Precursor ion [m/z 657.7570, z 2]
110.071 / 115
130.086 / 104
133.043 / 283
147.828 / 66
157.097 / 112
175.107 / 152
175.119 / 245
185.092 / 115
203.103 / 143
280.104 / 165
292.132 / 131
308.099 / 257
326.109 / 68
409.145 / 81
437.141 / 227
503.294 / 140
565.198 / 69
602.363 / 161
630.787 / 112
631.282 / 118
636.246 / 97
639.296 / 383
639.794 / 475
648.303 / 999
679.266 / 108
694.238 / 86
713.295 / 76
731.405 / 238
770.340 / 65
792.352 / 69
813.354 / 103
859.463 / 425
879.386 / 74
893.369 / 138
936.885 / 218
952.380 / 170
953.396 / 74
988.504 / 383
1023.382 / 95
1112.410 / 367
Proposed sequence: TTC[+57.0215]C[+57.0215]RPSC[+57.0215]C[+57.0215]I (almost certain)
PTMs: carbamidomethylation on C3, carbamidomethylation on C4, carbamidomethylation on C8 and carbamidomethylation on C9; Monoisotopic mass: 1313.4985 Da; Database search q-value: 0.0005; Organism: Homo sapiens; Order taken from the database: P6-C8, C9-I10
Peaks accounted for: [(1112.410, "y8"), (133.043, "imm. C(cam)"), (952.380, "y7"), (175.107, "a2"), (203.103, "b2"), (292.132, "y2"), (185.092, "b2-18"), (679.266, "b5"), (636.246, "y5"), (1023.382, "b8"), (792.352, "y6")]

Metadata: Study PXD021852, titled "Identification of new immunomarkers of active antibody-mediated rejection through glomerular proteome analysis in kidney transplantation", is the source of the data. The sample was sourced from Homo sapiens. Experimental condition: material: laser-microdissected glomeruli from FFPE kidney allograft biopsy. Cleaved with trypsin. The data come from Orbitrap Fusion Lumos.